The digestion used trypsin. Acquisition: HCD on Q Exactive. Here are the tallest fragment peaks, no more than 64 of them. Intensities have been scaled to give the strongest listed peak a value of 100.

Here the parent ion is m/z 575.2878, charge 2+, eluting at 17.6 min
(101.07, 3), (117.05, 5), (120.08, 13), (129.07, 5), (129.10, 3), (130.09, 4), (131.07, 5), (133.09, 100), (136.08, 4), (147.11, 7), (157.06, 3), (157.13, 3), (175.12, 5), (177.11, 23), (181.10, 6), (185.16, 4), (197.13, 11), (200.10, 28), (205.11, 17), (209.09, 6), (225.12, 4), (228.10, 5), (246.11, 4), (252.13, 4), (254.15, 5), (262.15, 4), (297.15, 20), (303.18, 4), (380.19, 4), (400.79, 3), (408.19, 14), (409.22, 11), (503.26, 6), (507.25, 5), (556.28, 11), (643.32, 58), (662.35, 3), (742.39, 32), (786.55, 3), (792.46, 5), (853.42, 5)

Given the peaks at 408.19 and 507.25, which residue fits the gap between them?
Measured gap 99.06 versus residue mass 99.07: a match to valine (V).

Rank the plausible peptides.
[Gln->pyro-Glu]-QPAQVSFFSR
Estimated probability: 99%
Other contenders: none in contention

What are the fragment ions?
m/z 101.07: imm Q
m/z 120.08: imm F
m/z 175.12: y1
m/z 181.10: a2
m/z 209.09: b2
m/z 252.13: a3
m/z 262.15: y2
m/z 297.15: PAQ internal
m/z 380.19: a4
m/z 408.19: b4
m/z 409.22: y3
m/z 507.25: b5
m/z 556.28: y4
m/z 643.32: y5
m/z 742.39: y6
m/z 853.42: y7-17

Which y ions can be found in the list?
y1, y2, y3, y4, y5 and y6.

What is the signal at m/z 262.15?
m/z 262.15 is labelled y2, which refers to the last 2 residues (SR), charge 1+.

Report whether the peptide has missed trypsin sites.
None present.